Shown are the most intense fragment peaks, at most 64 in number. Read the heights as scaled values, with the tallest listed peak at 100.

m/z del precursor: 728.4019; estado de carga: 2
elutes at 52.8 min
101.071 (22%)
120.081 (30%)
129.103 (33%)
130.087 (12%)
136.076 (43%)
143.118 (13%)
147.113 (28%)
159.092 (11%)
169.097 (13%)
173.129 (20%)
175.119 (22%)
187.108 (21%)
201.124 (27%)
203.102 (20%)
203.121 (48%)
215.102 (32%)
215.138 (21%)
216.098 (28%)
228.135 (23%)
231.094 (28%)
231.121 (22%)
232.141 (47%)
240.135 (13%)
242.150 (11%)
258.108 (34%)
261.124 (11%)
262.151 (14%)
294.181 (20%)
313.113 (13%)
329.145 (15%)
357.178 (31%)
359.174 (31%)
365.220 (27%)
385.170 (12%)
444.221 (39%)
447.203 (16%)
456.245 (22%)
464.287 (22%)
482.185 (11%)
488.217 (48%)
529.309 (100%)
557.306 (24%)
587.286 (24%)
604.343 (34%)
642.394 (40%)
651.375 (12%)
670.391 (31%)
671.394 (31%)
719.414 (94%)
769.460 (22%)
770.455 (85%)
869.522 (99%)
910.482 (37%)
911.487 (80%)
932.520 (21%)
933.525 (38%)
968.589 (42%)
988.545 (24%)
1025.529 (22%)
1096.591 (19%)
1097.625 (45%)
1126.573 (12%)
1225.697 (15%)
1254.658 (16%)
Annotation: 529.31 y5, 869.52 y8, 770.46 y7, 203.12 a2, 488.22 b4, 1097.63 y10, 968.59 y9, 642.39 y6, 604.34 y11-H2O²⁺, 357.18 internal VQE, 359.17 b3, 587.29 b5, 456.25 internal VQEV, 175.12 y1, 101.07 immonium Q, 1225.70 y11, 262.15 y2
Best match: MVQEVVQLPGISR [high]
Mods: none; Theoretical neutral mass: 1454.7915 Da; Error: -1.6 ppm; Matched intensity: 38%; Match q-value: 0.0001; Protein's organism: Psylliodes chrysocephalus; Stretches of unproven order: M1-V2, P9-I11
Probable second peptide in the scan: VDNTNPYWVAFK (2+, m/z 727.36): 147.11 y1, 215.10 b2, 294.18 y2, 329.15 b3, 365.22 y3, 464.29 y4, 910.48 y7

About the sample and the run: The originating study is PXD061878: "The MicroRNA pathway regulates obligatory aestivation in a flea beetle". Sample organism: Psylliodes chrysocephalus. Sample conditions: material: whole body, adult females (pool of 4). Protease used: trypsin. Mass spectrometer Q Exactive, fragmentation HCD.